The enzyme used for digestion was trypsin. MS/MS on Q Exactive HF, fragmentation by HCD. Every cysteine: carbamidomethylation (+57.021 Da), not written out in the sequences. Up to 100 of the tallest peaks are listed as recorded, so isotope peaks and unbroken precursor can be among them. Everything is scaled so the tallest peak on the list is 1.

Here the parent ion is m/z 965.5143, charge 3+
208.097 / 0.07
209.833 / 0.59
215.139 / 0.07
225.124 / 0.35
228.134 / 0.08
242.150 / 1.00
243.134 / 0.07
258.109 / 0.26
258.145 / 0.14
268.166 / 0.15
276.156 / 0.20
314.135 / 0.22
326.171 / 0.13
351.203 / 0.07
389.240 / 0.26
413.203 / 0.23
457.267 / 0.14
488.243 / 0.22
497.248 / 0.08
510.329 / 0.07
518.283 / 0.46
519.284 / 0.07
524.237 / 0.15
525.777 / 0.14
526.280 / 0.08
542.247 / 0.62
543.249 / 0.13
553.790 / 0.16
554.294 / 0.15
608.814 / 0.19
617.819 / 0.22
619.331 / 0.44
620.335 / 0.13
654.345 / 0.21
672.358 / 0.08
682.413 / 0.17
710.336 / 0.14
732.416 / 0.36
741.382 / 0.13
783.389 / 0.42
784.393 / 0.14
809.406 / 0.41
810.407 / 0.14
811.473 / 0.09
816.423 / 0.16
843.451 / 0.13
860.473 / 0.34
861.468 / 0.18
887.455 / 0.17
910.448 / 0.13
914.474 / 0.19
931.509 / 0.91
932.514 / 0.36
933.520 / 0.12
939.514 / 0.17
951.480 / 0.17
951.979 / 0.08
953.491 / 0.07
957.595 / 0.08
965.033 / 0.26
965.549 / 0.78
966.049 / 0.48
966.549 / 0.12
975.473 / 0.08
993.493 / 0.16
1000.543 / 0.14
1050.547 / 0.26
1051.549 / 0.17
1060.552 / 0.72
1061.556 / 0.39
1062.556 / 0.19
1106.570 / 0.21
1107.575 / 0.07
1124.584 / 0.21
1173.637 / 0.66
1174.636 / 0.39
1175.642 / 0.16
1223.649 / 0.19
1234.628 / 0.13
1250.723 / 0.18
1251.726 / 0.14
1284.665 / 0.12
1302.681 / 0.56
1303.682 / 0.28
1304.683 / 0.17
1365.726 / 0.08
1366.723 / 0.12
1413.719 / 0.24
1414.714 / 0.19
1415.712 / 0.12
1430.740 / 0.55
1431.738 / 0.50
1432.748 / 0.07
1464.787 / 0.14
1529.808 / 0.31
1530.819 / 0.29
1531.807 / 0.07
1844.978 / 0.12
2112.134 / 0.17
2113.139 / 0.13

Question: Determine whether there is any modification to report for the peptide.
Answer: None to report.

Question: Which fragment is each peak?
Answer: internal TL = 215.139; b2-NH3+ = 225.124; internal VQ = 228.134; b2+ = 242.150; internal EL = 243.134; internal QE = 258.109; y2-H2O+ = 258.145; internal PAV = 268.166; y2+ = 276.156; internal PTD = 314.135; internal VEP = 326.171; y3+ = 389.240; internal PTDV = 413.203; internal LTEL = 457.267; y4+ = 518.283; y4+ iso1 = 519.284; internal PTDVE = 542.247; internal PTDVE iso1 = 543.249; y5+ = 619.331; y5+ iso1 = 620.335; b6+ = 654.345; y6+ = 732.416; b7+ = 783.389; b7+ iso1 = 784.393; y7-NH3+ = 843.451; y7+ = 860.473; y8+ = 931.509; y8+ iso1 = 932.514; y8+ iso2 = 933.520; b9+ = 951.480; b10+ = 1050.547; b10+ iso1 = 1051.549; y9+ = 1060.552; y9+ iso1 = 1061.556; y9+ iso2 = 1062.556; y10+ = 1173.637; y10+ iso1 = 1174.636; y10+ iso2 = 1175.642; b12-H2O+ = 1234.628; y11-H2O+ = 1284.665; y11+ = 1302.681; y11+ iso1 = 1303.682; y11+ iso2 = 1304.683; b13+ = 1365.726; b13+ iso1 = 1366.723; y12-NH3+ = 1413.719; y12-NH3+ iso1 = 1414.714; y12-NH3+ iso2 = 1415.712; y12+ = 1430.740; y12+ iso1 = 1431.738; y12+ iso2 = 1432.748; b14+ = 1464.787; y13+ = 1529.808; y13+ iso1 = 1530.819; y16+ = 1844.978; y19+ = 2112.134; y19+ iso1 = 2113.139

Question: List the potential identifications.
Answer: IQPTDVEPAVTTLVQELEAQLTELEK (0.99)

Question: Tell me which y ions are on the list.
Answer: y2, y3, y4, y5, y6, y7, y8, y9, y10, y11, y12, y13, y16 and y19.

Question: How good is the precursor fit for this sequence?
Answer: That is an error of +1.3 ppm, since the calculated m/z is 965.5130.

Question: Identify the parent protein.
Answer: oligopeptidase A (prlC, P74571), residues 41 to 66.

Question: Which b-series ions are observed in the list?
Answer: b2, b6, b7, b9, b10, b13 and b14.